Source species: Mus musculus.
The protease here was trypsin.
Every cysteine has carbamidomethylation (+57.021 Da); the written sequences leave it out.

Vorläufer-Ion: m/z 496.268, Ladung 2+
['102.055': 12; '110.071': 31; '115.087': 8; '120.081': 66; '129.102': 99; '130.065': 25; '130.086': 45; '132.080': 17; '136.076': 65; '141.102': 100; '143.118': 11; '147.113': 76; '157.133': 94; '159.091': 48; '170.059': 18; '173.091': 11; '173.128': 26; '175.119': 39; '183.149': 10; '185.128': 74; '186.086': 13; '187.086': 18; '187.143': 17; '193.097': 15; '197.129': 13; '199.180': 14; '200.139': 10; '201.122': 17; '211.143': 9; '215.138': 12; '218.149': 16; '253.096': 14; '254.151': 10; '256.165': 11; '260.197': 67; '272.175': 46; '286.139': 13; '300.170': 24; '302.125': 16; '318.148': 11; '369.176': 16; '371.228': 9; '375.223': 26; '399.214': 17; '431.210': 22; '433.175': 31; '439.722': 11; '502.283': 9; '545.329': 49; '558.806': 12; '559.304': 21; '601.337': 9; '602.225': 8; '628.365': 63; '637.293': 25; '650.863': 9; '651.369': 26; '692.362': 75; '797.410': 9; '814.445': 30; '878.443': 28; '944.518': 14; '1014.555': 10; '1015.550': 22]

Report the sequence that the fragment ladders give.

Precursor m/z = 496.268, charge = 2+, neutral mass = 990.521 Da.

From the C-terminus, the y series, with water plus one proton (19.018) as its origin:
y1 147.113: +128.095 = K
y2 260.197: +113.084 = L/I
y3 375.223: +115.026 = D
y5 545.329: +170.106 = a gap, perhaps A + V, or G + L/I
y6 692.362: +147.033 = M(+15.99)
y7 878.443: +186.081 = W
MH+ exceeds the last y ion by 113.09, corresponding to L/I

The steps fix LWM(+15.99)[170.106 Da]DLK, where a mass stands for residues that they leave open. Each L may be isoleucine.

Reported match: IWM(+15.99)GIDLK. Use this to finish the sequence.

GI accounts for the 170.106 gap (calc. 170.106).
The whole peptide comes to 990.521 Da, against 990.521 measured.

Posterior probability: 99%
Identified fragments: y1 = 147.113, y2 = 260.197, y3 = 375.223, y5 = 545.329, y6 = 692.362, y7 = 878.443, y7++ = 439.722, b2 = 300.170, y1-H2O = 129.102, y1-NH3 = 130.086, y6-CH4SO = 628.365, y7-CH4SO = 814.445, y7-NH3++ = 431.210, a2 = 272.175, int GID = 286.139, int M(+15.99)GI = 318.148, int M(+15.99)GID = 433.175, immonium W = 159.091